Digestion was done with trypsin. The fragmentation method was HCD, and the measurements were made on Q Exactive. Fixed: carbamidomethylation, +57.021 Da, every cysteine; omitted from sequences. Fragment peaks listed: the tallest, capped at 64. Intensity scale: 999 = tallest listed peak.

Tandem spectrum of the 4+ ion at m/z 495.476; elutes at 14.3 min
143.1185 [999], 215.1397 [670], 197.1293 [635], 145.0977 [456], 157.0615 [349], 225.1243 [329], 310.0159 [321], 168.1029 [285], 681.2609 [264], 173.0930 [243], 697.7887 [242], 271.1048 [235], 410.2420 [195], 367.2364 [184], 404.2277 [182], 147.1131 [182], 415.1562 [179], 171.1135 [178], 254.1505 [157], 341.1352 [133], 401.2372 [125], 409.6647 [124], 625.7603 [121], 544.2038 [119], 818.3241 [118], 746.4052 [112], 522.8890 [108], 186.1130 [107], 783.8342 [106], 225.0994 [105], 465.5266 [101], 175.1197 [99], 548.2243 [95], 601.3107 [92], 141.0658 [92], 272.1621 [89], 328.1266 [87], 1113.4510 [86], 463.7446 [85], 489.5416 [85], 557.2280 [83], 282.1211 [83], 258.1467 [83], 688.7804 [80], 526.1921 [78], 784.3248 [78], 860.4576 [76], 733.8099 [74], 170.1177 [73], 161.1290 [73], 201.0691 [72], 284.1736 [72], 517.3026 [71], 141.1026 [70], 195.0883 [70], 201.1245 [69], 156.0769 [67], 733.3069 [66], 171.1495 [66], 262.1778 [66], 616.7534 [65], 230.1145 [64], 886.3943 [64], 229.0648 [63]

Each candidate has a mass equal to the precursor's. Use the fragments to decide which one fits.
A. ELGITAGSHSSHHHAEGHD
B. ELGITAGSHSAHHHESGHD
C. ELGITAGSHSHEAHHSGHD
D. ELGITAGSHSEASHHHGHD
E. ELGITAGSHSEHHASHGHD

ELGITAGSHSAHHHESGHD, choice B. For the b and y ions, the match counts are 10 for A, 16 for B, 11 for C, 10 for D and 10 for E.

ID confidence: 0.99
Assignments:
215.1397,a2
225.1243,b2-H2O
681.2609,y6
697.7887,y13++
271.1048,y2
415.1562,y4
341.1352,y6++
409.6647,y7++
625.7603,y11++
544.2038,y5
818.3241,y7
522.8890,y15+++
783.8342,y15++
465.5266,y13+++
548.2243,y10-H2O++
272.1621,a3
328.1266,y3
1113.4510,y10
557.2280,y10++
282.1211,internal GSH
688.7804,y13-H2O++
526.1921,y5-H2O
733.8099,y14++ M+1
733.3069,y14++
616.7534,y11-H2O++
230.1145,internal TAG